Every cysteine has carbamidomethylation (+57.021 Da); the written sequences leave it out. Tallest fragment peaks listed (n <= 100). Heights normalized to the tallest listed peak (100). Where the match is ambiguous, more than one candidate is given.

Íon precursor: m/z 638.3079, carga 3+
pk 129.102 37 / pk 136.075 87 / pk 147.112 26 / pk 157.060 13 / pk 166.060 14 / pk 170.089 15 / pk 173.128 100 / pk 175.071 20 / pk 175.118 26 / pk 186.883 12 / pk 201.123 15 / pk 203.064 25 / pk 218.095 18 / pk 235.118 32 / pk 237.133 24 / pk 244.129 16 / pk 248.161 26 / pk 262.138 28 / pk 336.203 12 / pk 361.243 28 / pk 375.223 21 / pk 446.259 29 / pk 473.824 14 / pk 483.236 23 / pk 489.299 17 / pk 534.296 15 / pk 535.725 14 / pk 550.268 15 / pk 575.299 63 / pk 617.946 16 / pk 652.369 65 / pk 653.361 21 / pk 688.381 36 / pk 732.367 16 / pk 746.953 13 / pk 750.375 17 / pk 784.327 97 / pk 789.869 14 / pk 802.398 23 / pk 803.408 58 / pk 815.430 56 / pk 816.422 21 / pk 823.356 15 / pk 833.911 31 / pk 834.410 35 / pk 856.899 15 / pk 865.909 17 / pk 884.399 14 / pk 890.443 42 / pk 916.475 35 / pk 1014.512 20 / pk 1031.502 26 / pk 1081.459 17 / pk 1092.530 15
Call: SLPHVESASDSDLEAIDK (99%)
Modified residues: none
Monoisotopic mass: 1911.9062 Da
Taxon: Caenorhabditis elegans
Neutral mass: 1911.902 Da
Order taken from the database: S1-L2, P3-V5, E6-S7, A8-D10
Labelled peaks: 129.102 [y1-H2O+], 147.112 [y1+], 173.128 [a2+], 201.123 [b2+], 244.129 [y2-H2O+], 262.138 [y2+], 375.223 [y3+], 446.259 [y4+], 534.296 [b5+], 575.299 [y5+], 688.381 [y6+], 732.367 [b7-H2O+], 750.375 [b7+], 803.408 [y7+], 856.899 [y16++], 890.443 [y8+]

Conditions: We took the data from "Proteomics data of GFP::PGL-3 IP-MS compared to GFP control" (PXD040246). Sample: Caenorhabditis elegans. Sample details: material: embryos; treatment: heat stress (26 °C); extract: GFP-Trap immunoprecipitation. The enzyme used for digestion was trypsin. The peptide ions were fragmented by HCD; the mass spectrometer was Orbitrap Exploris 480.